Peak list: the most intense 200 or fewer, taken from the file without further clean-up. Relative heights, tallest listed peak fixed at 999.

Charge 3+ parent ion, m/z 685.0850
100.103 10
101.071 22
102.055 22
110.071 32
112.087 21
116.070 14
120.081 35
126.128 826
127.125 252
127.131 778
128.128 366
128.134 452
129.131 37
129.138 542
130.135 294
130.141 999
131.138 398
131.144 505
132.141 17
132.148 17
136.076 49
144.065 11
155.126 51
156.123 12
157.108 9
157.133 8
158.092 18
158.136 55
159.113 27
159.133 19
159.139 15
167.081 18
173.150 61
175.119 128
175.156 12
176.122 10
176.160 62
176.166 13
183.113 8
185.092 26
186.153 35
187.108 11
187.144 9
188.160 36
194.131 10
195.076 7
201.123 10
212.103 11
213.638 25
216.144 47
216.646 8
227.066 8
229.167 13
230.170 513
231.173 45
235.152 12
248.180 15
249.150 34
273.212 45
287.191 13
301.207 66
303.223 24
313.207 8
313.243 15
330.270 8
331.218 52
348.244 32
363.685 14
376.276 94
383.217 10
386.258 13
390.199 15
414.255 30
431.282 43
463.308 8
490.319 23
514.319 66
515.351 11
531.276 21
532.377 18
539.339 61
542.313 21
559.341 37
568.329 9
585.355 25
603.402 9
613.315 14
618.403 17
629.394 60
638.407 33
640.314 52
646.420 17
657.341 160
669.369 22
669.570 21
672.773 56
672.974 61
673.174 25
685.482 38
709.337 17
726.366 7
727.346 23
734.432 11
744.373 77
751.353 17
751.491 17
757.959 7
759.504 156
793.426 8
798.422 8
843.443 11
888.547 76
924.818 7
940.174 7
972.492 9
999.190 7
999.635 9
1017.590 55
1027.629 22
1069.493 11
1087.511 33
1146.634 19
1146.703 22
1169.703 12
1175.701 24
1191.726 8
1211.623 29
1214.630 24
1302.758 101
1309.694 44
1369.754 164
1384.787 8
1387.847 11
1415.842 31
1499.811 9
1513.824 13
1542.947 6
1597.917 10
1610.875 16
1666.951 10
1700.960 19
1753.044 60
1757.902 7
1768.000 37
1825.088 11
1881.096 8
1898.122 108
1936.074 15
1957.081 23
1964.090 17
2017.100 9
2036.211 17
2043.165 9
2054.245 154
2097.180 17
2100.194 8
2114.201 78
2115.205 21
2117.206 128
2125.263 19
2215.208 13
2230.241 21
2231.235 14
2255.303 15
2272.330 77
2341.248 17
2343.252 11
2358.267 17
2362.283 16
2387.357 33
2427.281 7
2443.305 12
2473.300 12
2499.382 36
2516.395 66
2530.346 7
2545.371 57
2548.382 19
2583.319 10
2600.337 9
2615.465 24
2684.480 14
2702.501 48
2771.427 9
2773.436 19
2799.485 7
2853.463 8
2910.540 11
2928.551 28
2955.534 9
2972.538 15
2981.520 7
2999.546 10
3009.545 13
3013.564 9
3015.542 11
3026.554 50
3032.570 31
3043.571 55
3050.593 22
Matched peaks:
101.07  imm Q
120.08  imm F
126.13  reporter ion
127.13  reporter ion
127.13  reporter ion
128.13  reporter ion
128.13  reporter ion
129.13  reporter ion
129.14  reporter ion
130.14  reporter ion
130.14  reporter ion
131.14  reporter ion
131.14  reporter ion
132.14  reporter ion iso1
132.15  reporter ion iso1
136.08  imm Y
230.17  cleaved tag
231.17  cleaved tag iso1
273.21  a(1)
301.21  b(1)
376.28  y(1)
514.32  b(6)++
539.34  y(2)
638.41  y(3)
751.49  y(4)
757.96  b(10)++
999.64  a(6)
1027.63  b(6)
1302.76  b(8)
1387.85  a(9)
1415.84  b(9)
1753.04  y(11)
Peptide call: [TMT6plex]-APNK[TMT6plex]GTFQIVYK[TMT6plex]
Reliability: 90%
PTMs: a TMT 6/10/11-plex tag on the N-terminus, a TMT 6/10/11-plex tag on K4 and a TMT 6/10/11-plex tag on K12
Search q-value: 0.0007
Protein: THUMP domain-containing protein 1 (THUMPD1, Q9NXG2)
Protein's organism: Homo sapiens
Neutral mass: 2052.233 Da
Residues the ladder does not order: P2-T6, F7-Q8

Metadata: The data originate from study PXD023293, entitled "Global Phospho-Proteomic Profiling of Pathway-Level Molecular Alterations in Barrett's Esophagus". The sample comes from Homo sapiens. Conditions of this sample: material: esophageal biopsy; multiplexed: Barrett's esophagus, paired adjacent normal and non-Barrett's control biopsies. For digestion, trypsin was used. Acquired on Q Exactive HF-X. Fragments with a clear isotope pattern were recalculated as singly charged ions.